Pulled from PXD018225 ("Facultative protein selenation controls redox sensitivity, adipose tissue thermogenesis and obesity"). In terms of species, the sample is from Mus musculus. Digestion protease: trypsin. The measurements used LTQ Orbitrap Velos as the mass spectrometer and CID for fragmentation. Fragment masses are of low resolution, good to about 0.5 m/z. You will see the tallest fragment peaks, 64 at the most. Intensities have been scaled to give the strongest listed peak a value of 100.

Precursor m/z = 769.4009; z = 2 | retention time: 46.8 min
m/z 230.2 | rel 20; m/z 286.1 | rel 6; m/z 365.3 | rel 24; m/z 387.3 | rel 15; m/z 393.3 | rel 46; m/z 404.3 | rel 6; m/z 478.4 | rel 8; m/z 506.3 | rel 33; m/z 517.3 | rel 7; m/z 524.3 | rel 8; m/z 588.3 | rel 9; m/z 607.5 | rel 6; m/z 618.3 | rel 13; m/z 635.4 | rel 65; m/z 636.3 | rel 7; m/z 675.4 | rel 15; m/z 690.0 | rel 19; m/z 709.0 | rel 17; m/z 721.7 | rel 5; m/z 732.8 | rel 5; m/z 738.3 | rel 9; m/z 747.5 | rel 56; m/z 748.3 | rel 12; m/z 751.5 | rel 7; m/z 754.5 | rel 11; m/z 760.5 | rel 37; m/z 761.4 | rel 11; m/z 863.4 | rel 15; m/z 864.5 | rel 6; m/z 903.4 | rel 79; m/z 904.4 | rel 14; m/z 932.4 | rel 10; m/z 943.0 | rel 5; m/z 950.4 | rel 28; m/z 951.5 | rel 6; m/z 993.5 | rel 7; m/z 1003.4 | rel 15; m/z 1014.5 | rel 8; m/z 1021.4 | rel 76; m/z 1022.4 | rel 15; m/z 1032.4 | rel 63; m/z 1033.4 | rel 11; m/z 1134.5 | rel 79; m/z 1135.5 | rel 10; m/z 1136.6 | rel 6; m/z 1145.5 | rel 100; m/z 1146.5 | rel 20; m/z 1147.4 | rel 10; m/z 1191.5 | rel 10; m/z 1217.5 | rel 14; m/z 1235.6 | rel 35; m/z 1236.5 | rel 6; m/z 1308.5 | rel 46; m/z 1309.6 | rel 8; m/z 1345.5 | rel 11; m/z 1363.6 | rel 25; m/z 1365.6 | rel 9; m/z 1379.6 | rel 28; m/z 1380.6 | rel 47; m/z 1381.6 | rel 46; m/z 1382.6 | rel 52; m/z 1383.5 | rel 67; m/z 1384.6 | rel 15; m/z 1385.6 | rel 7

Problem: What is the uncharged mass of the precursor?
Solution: With 1.00728 as the proton mass, (m/z − 1.00728) × 2 = 1536.787 Da.

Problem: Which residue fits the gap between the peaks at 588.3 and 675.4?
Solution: The interval measures 87.1 and matches serine (S), residue mass 87.0.

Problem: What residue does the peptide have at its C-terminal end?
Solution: Arginine, written R.

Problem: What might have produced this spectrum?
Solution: [TMT6plex]-YLEC[Nethylmaleimide]SALTQR
Estimated probability: 99%
Could also be: none in contention

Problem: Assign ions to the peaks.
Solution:
  286.1 y2-NH3
  365.3 a1
  393.3 b1
  404.3 y3
  478.4 a2
  506.3 b2
  517.3 y4
  588.3 y5
  607.5 a3
  618.3 b3-NH3
  635.4 b3
  636.3 b3 M+1
  675.4 y6
  760.5 p-H2O++
  863.4 b4
  864.5 b4 M+1
  903.4 y7
  904.4 y7 M+1
  932.4 b5-H2O
  950.4 b5
  951.5 b5 M+1
  993.5 a6
  1003.4 b6-H2O
  1014.5 y8-H2O
  1021.4 b6
  1022.4 b6 M+1
  1032.4 y8
  1033.4 y8 M+1
  1134.5 b7
  1135.5 b7 M+1
  1145.5 y9
  1146.5 y9 M+1
  1217.5 b8-H2O
  1235.6 b8
  1236.5 b8 M+1
  1345.5 b9-H2O
  1363.6 b9

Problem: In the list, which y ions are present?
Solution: y3, y4, y5, y6, y7, y8 and y9.

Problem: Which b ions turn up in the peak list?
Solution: b1, b2, b3, b4, b5, b6, b7, b8 and b9.